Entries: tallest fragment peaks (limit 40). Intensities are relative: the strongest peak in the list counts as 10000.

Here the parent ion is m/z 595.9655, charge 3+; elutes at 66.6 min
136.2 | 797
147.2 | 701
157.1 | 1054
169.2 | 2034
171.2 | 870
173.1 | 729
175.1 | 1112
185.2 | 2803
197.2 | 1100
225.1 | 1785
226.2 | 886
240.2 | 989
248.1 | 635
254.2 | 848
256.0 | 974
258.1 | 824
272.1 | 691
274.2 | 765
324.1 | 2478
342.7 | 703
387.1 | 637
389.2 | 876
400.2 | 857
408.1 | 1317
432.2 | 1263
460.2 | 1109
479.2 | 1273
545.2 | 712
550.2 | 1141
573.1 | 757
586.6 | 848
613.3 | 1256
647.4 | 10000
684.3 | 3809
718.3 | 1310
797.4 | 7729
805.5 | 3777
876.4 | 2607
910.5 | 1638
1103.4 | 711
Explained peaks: imm Y (136.2), y1 (147.2), a2 (197.2), b2 (225.1), y4(2+) (240.2), y2 (248.1), y6(2+) (324.1), b7(2+) (342.7), y3 (408.1), b5-H2O (432.2), y4 (479.2), y5 (550.2), b6 (613.3), y6 (647.4), b7 (684.3), y7 (718.3), b8 (797.4), y8 (805.5), y9 (876.4), b9 (910.5)
Candidates, best first: {"SHPGAYALLASAPAAC(+57.02)TK": "99%"}
Formula: C78H124N22O24S
Calculated monoisotopic mass: 1784.8880 Da
Mass error: -7.4 ppm
Share of listed intensity explained: 70%
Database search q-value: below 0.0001
Taxon: Prymnesium parvum
Measured neutral mass: 1784.875 Da
Order not shown by the fragments: S1-H2, P3-Y6

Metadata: The sample analysed here came from Prymnesium parvum. Experimental condition: strain: 12B1; material: lyophilized cell pellet; extract: tryptic peptides (urea/SDS lysate). Digestion: trypsin. Spectra were acquired by HCD fragmentation; the instrument was Orbitrap Fusion. Fragments were measured at unit resolution, so match them within 0.5 m/z.